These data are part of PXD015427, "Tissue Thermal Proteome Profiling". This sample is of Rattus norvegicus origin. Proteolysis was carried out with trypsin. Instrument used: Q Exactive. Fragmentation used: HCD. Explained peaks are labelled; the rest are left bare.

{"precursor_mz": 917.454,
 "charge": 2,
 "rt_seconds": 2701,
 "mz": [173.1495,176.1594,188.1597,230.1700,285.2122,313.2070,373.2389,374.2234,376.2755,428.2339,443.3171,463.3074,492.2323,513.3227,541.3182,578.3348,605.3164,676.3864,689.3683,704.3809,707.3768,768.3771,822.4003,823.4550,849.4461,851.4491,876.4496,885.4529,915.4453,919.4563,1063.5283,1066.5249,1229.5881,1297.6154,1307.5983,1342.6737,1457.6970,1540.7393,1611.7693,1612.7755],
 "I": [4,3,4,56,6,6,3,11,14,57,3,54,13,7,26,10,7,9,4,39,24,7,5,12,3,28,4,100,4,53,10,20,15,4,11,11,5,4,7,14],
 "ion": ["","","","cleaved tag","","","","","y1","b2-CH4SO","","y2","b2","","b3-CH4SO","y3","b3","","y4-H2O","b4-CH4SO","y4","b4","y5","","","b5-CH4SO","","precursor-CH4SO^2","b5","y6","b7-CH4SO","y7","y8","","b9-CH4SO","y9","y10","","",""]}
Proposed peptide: [TMT6plex]-M[Oxidation]DIYFPDEDSK[TMT6plex] (99%)
Mods: a TMT 6/10/11-plex tag on the N-terminus, oxidation on M1 and a TMT 6/10/11-plex tag on K11
Elemental formula: C76[13C]8H126N14[15N]2O27S
Matched intensity: 85%
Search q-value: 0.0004
Measured neutral mass: 1832.893 Da